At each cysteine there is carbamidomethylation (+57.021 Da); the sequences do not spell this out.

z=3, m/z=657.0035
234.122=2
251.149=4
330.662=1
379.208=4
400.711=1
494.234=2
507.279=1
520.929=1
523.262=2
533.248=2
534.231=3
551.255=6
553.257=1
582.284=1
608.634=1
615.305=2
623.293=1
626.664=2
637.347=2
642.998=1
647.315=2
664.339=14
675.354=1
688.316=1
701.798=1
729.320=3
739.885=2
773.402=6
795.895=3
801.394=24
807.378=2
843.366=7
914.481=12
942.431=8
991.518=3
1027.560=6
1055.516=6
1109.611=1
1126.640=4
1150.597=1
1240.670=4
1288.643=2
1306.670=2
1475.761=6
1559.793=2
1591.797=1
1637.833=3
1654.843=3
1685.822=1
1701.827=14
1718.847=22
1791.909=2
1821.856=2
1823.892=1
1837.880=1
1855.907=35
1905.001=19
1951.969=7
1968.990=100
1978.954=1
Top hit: IHQDGIHILVNM(+15.99)NGYTK [0.99]
Elemental formula: C86H137N25O26S
Monoisotopic mass: 1967.9887 Da
Error: -0.0 ppm
Bond coverage: 12 of 16
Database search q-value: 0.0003
Source protein: UDP-N-acetylglucosamine--peptide N-acetylglucosaminyltransferase 110 kDa subunit (Ogt, Q8CGY8)
Location: 628-644
Organism: Mus musculus
Neutral mass: 1967.989 Da
Order taken from the database: N13-K17
Peak labels:
m/z 251.149: b2
m/z 379.208: b3
m/z 494.234: b4
m/z 523.262: a5
m/z 533.248: b5-H2O
m/z 534.231: b5-NH3
m/z 551.255: b5
m/z 582.284: y5
m/z 647.315: b6-NH3
m/z 664.339: b6
m/z 729.320: y6
m/z 773.402: a7
m/z 795.895: y14 2+
m/z 801.394: b7
m/z 843.366: y7
m/z 914.481: b8
m/z 942.431: y8
m/z 991.518: y9-CH4SO
m/z 1027.560: b9
m/z 1055.516: y9
m/z 1109.611: b10-NH3
m/z 1126.640: b10
m/z 1150.597: y10-H2O
m/z 1240.670: b11
m/z 1475.761: y13
m/z 1654.843: y15-CH4SO
m/z 1701.827: y15-NH3
m/z 1718.847: y15
m/z 1791.909: y16-CH4SO
m/z 1837.880: y16-H2O
m/z 1855.907: y16
m/z 1968.990: precursor

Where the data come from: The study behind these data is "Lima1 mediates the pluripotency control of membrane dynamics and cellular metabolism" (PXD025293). Species sampled: Mus musculus. Experimental condition: treatment: proximity-dependent biotinylation of Lima1 interactors; extract: anti-biotin antibody enrichment of biotinylated peptides. The enzyme used for digestion was trypsin. Note that the instrument was timsTOF Pro. These are deconvoluted peaks, so an ion of higher charge, the precursor included, can appear at its 1+ m/z.